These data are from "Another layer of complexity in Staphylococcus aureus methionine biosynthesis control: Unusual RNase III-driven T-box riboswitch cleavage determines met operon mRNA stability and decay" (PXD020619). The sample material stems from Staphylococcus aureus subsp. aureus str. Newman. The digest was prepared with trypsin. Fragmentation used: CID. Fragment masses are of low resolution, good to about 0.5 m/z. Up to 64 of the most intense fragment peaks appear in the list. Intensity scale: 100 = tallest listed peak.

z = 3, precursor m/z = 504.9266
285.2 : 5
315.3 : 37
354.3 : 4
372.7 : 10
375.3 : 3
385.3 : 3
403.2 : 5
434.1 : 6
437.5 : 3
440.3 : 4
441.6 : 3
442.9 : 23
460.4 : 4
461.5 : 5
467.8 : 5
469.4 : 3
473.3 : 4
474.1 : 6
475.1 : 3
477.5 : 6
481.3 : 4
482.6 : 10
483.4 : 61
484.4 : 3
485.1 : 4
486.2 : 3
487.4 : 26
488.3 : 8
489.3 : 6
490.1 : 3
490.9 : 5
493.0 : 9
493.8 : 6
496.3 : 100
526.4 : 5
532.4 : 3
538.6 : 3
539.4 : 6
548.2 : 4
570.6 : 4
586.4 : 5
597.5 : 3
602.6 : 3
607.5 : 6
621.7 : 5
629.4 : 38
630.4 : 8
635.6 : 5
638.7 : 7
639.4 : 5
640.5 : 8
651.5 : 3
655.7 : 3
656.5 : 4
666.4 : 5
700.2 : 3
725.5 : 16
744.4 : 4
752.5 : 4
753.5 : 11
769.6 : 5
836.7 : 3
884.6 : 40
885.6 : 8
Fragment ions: 403.2 -> y(3) | 532.4 -> y(4) | 629.4 -> y(5) | 315.3 -> y(5) 2+ | 744.4 -> y(6) | 372.7 -> y(6) 2+ | 769.6 -> b(6) | 884.6 -> b(7) | 442.9 -> b(7) 2+ | 482.6 -> b(8)-H2O 2+ or b(8)-NH3 2+ | 630.4 -> y(5) isotope | 885.6 -> b(7) isotope
Possible peptides: {"(+57.02)-IKVEELDPENNR": "45%", "IK(+57.02)VEELDPENNR": "15%", "IKVE(+57.02)ELDPENNR": "10%", "none of these": "30%"}
Observed mass: 1511.758 Da